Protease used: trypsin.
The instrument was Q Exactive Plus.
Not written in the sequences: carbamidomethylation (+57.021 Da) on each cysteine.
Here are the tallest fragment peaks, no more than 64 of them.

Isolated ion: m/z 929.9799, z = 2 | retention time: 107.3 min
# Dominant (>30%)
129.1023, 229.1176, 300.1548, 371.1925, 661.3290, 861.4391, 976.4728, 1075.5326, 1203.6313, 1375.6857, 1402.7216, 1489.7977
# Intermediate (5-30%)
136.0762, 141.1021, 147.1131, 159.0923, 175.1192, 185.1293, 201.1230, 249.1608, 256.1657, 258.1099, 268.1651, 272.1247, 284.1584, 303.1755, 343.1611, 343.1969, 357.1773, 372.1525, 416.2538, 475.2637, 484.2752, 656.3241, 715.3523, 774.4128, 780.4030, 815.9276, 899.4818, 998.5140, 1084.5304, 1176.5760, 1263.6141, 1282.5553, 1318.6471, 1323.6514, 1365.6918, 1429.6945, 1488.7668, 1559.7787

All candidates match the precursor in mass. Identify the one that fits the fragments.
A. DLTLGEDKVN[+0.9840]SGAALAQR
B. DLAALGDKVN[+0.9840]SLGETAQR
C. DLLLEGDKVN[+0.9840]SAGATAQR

DLAALGDKVN[+0.9840]SLGETAQR, option B.

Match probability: 99%
Peak labels:
300.1548: b3
1375.6857: y13
371.1925: b4
1075.5326: y10
976.4728: y9
861.4391: y8
229.1176: b2
1203.6313: y11
661.3290: y6
175.1192: y1
201.1230: a2
1488.7668: y14
484.2752: b5
998.5140: b10
1318.6471: y12
475.2637: y4
1559.7787: y15
780.4030: y15++
774.4128: y7
815.9276: y16++
185.1293: internal-LA
256.1657: internal-LAA
343.1969: a4
357.1773: internal-ALGD
656.3241: b7
303.1755: y2